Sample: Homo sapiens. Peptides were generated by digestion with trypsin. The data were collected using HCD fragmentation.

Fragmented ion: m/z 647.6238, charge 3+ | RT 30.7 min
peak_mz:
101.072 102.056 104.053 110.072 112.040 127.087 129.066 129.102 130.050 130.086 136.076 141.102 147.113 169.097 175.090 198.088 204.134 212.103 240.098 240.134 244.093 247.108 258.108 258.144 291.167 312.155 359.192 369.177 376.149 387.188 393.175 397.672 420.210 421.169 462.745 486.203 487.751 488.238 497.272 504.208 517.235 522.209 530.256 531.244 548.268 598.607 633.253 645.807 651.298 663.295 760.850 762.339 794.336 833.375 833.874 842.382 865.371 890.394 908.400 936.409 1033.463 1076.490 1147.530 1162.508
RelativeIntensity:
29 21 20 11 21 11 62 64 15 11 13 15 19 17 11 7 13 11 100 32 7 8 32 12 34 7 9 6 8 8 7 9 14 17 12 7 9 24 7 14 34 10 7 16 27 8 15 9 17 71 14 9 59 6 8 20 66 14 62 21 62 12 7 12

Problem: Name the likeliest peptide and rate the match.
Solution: [+42.0106]-SQYTEKEPAAMDQESGK (0.99)

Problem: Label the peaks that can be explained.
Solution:
101.07,imm. Q
102.06,a1
104.05,imm. M
129.10,y1-H2O
130.05,b1
130.09,y1-NH3
136.08,imm. Y
141.10,int. PA-CO
147.11,y1
169.10,int. PA
204.13,y2
240.10,b2-H2O
240.13,int. PAA
244.09,int. DQ
258.11,b2
258.14,int. EK
291.17,y3
359.19,int. TEK
369.18,int. EPAA
387.19,int. EKE
393.18,a3
397.67,y7^2
420.21,y4
421.17,b3
486.20,int. PAAMD
488.24,int. TEKE
504.21,b4-H2O
517.24,y10^2
530.26,y5-H2O
531.24,y5-NH3
548.27,y5
633.25,b5-H2O
645.81,y12^2
663.30,y6
760.85,y14^2
794.34,y7
833.38,y15-H2O^2
833.87,y15-NH3^2
842.38,y15^2
865.37,y8
890.39,b7-H2O
908.40,b7
936.41,y9
1033.46,y10
1076.49,b9
1147.53,b10
1162.51,y11